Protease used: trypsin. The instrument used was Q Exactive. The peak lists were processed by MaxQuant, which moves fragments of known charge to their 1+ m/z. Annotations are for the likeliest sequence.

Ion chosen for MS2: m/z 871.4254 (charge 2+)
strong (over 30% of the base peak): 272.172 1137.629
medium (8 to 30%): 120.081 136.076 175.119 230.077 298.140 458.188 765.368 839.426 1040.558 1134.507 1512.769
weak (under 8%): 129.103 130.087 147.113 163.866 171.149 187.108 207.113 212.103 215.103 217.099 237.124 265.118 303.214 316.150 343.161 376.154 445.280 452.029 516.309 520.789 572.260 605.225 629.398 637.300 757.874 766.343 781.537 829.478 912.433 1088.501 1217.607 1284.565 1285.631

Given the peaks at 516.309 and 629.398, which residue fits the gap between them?
Measured gap 113.089 versus residue mass 113.084: a match to leucine or isoleucine (L/I).

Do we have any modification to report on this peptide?
Yes. Mods: oxidation on M5.

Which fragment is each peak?
1137.629,y11
1512.769,y14
230.077,b2
839.426,precursor-CH4SO²⁺
458.188,b4
147.113,y1
520.789,y10²⁺
129.103,y1-H2O
829.478,y8
343.161,b3
376.154,internal-LDM[Oxidation]
445.280,y4
516.309,y5
629.398,y6
212.103,internal-PN
130.087,y1-NH3
605.225,b5

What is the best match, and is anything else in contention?
DNLDM[Oxidation]PPNAELAGQIK (confident)

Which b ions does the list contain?
b2, b3, b4 and b5.

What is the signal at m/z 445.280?
For m/z 445.280, the assignment is y4: the last 4 residues (GQIK), charge 1+.